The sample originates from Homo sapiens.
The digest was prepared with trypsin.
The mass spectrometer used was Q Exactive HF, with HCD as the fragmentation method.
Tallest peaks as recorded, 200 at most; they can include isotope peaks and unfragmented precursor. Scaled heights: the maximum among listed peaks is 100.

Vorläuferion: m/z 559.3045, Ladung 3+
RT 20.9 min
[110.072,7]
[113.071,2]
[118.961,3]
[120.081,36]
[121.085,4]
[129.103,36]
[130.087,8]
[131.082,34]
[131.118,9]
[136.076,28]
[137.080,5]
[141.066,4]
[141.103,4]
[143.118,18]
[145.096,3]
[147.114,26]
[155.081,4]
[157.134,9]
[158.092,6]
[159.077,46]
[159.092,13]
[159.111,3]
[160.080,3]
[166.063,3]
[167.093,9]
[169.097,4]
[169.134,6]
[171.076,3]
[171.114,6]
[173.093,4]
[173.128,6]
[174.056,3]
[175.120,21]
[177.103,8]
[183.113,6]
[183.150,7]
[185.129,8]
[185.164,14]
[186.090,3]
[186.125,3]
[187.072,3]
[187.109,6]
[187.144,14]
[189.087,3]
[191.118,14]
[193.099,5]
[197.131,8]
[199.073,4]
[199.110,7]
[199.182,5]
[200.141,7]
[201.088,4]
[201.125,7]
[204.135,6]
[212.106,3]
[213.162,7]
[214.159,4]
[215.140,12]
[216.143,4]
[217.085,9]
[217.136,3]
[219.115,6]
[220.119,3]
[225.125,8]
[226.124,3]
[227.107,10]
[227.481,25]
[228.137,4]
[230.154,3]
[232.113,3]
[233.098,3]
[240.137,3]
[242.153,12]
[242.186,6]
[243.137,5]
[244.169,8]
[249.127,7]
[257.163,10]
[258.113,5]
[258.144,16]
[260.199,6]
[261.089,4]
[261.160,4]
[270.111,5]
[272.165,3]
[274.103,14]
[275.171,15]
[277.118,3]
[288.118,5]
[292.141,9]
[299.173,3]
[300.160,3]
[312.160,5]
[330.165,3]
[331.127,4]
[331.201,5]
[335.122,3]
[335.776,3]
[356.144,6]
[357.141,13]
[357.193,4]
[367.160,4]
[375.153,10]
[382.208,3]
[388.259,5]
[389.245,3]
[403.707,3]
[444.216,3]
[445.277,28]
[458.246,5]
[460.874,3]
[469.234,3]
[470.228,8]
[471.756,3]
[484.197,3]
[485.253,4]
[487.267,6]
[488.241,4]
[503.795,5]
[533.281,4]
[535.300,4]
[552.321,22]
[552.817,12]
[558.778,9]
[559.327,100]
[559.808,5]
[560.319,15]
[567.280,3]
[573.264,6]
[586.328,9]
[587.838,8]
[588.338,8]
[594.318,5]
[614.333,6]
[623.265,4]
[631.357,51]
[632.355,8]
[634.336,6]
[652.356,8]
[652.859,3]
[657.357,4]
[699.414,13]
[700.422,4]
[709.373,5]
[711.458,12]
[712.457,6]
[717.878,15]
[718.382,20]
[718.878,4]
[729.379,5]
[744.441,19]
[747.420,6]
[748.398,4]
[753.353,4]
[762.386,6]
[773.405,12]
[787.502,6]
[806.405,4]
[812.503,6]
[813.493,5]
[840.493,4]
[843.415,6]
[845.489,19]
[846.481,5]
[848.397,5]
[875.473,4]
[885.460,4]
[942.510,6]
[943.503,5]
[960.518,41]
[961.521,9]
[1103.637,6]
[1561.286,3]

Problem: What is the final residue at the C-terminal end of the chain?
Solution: Arginine, written R.

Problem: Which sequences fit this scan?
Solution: LQMEAPH[Carbamidomethyl]IIVGTPGR
Probability correct: 90%

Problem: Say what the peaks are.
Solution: 110.07 = immonium H; 158.09 = y1-NH3; 175.12 = y1; 214.16 = a2; 225.13 = b2-NH3; 242.15 = b2; 470.23 = y5-NH3; 487.27 = y5; 503.80 = y9++; 552.32 = y10++; 573.26 = b5; 586.33 = y6; 587.84 = y11++; 588.34 = y11++ iso1; 652.36 = y12++; 652.86 = y12++ iso1; 699.41 = y7; 700.42 = y7 iso1; 709.37 = y13-NH3++; 717.88 = y13++; 718.38 = y13++ iso1; 718.88 = y13++ iso2; 773.41 = y14-NH3++; 812.50 = y8; 1103.64 = y10

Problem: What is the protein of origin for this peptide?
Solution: Eukaryotic initiation factor 4A-I (EIF4A1, P60842), residues 147 to 161.

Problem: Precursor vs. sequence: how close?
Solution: Error +2.4 ppm vs. calculated m/z 559.3031.

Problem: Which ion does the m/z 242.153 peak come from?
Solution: The identity of the m/z 242.153 peak is b2: the first 2 residues (LQ), charge 1+.

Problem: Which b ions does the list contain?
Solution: b2 and b5.